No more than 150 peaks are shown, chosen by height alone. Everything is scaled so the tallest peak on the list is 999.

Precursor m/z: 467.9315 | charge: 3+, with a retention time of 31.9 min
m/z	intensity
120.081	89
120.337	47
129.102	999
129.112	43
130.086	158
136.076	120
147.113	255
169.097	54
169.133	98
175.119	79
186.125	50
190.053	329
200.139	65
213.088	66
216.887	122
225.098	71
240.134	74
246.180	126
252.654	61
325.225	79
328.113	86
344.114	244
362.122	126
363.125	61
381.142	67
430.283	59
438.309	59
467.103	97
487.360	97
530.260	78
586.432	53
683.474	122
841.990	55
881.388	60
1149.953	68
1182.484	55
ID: [Acetyl]-M[Oxidation]DSAKQPVKLVK (prob. 99%)
Monoisotopic mass: 1400.7697 Da
Bond coverage: 6 of 11
Marked peaks:
  129.10 y1-H2O
  190.05 b1
  147.11 y1
  130.09 y1-NH3
  246.18 y2
  683.47 y6
  487.36 y4
  328.11 b3-CH4SO
  325.23 internal PVK
  438.31 internal PVKL
  586.43 y5

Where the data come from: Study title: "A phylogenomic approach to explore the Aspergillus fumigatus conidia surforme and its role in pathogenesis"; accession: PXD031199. Experimental condition: material: conidial surface peptides (trypsin shaving); medium: potato dextrose agar. Cleaved with trypsin. Data were collected on Q Exactive HF.